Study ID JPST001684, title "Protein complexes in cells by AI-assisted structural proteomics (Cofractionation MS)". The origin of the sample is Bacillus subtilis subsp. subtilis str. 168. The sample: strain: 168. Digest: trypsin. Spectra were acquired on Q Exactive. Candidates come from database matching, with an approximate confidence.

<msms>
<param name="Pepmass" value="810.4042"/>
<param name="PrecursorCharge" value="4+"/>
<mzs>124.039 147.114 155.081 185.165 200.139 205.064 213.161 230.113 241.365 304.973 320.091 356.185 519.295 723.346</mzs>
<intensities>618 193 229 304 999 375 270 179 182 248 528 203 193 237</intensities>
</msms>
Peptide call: GM(+15.99)DIVIVTTANTDEEARELLTQVGM(+15.99)PFQK
Conf.: tentative
Precursor neutral mass: 3237.588 Da
Annotation:
- 147.114: y1 +K
- 519.295: y4 +PFQ
- 723.346: y6 +GM(+15.99)
- 205.064: b2 +GM(+15.99)
- 320.091: b3 +D